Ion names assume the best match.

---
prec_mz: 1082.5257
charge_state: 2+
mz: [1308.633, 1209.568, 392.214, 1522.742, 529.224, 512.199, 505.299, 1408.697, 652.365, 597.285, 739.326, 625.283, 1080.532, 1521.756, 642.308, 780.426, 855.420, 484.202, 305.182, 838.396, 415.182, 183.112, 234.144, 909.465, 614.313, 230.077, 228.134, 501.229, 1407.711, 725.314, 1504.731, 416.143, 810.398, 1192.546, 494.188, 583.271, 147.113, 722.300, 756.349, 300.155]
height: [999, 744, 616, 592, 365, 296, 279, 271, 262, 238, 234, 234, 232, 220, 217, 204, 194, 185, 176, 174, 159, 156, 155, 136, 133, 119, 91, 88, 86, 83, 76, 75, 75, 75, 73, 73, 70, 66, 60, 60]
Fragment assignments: 147.113: y1, 234.144: y2, 305.182: y3, 392.214: y4, 505.299: y5, 652.365: y6, 780.426: y7, 909.465: y8, 1080.532: y10, 1209.568: y11, 1308.633: y12, 1407.711: y13, 1521.756: y14, 300.155: b3, 415.182: b4, 529.224: b5, 642.308: b6, 756.349: b7, 855.420: b8, 1192.546: y11-NH3, 1504.731: y14-NH3, 512.199: b5-NH3, 625.283: b6-NH3, 739.326: b7-NH3, 838.396: b8-NH3, 501.229: a5, 614.313: a6, 228.134: int(NI), 230.077: int(DN), 416.143: int(GEDN)
Shortlist:
- LGEDNINVVEGNEQFISASK as its M+1 isotope	probable, 90%
Formula: C92H147N25O35; Explained intensity: 79%; Observed mass: 2163.037 Da (M+1 peak)

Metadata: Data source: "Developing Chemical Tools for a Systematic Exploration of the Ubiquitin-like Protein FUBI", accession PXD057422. Species: Homo sapiens. Sample details: strain: HEK293T; material: cell lysate pulldown; extract: neutravidin affinity pulldown. Protein cleavage by trypsin. Which instrument? Orbitrap Exploris 480. Where isotope peaks gave a fragment's charge, it was converted to its singly charged m/z.